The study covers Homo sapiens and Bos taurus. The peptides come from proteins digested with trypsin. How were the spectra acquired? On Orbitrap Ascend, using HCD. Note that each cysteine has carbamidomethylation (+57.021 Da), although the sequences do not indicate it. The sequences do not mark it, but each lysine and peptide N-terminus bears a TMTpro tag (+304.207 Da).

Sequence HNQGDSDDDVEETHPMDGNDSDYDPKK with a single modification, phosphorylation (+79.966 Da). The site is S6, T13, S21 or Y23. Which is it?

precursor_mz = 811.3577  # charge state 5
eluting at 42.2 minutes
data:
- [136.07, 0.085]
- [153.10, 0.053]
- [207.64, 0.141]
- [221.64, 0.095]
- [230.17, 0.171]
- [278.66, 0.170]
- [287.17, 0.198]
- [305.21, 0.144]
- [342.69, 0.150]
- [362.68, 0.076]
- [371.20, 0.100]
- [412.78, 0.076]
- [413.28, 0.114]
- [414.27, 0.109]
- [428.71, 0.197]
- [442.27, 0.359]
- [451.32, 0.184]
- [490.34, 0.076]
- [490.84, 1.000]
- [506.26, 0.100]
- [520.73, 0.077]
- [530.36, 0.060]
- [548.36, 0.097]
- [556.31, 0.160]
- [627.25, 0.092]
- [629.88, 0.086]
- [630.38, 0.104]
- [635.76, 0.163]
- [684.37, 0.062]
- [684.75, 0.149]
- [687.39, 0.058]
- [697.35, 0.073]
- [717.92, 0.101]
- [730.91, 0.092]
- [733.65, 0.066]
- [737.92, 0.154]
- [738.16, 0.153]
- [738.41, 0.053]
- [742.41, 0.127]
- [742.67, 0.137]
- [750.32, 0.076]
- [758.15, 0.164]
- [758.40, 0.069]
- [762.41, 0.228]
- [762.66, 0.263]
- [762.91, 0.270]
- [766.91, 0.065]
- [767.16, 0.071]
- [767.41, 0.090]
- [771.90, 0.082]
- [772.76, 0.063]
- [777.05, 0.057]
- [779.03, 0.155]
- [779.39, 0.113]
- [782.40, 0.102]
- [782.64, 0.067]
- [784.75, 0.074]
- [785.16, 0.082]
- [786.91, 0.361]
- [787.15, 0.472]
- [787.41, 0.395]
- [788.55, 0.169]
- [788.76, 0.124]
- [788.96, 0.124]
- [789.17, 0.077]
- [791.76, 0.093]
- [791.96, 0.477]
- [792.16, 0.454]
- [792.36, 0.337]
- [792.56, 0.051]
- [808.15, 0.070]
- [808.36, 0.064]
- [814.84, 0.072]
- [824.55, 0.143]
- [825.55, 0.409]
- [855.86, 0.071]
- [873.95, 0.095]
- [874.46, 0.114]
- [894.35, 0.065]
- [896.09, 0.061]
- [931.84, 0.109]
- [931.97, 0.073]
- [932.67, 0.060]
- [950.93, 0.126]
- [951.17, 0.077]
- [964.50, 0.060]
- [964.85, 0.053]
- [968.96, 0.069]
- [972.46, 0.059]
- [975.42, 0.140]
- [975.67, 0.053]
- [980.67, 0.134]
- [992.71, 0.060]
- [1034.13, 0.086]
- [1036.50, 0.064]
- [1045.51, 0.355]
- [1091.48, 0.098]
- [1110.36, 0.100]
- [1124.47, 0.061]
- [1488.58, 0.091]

Position of the modification: S6. Written out: HNQGDS[+79.9663]DDDVEETHPMDGNDSDYDPKK. Take b9 2+ at 684.75 and y20 3+ at 972.46: this evidence fits S6 and not T13. The modification must be on S6, not on S21, to fit b9 2+ at 684.75, y10 2+ at 873.95 and y13 2+ at 1045.51. The ion evidence from b9 2+ at 684.75, y10 2+ at 873.95 and y13 2+ at 1045.51 matches a modified S6 and not a modification on Y23.

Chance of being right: 99%
Peak labels:
m/z 136.07: Y immonium
m/z 221.64: b1 2+
m/z 278.66: b2 2+
m/z 305.21: intact tag
m/z 342.69: b3 2+
m/z 362.68: b4-NH3 2+
m/z 371.20: b4 2+
m/z 414.27: a1
m/z 428.71: b5 2+
m/z 442.27: b1
m/z 451.32: y1
m/z 490.84: y3 2+
m/z 520.73: b7-H3PO4 2+
m/z 548.36: y4 2+
m/z 556.31: b2
m/z 629.88: y5 2+
m/z 630.38: y5 2+ isotope
m/z 635.76: b9-H3PO4 2+
m/z 684.37: b3
m/z 684.75: b9 2+
m/z 687.39: y6 2+
m/z 697.35: y13 3+
m/z 730.91: y7 2+
m/z 791.76: precursor-H3PO4 5+
m/z 873.95: y10 2+
m/z 874.46: y10 2+ isotope
m/z 972.46: y20 3+
m/z 980.67: y3
m/z 1036.50: y13-H2O 2+
m/z 1045.51: y13 2+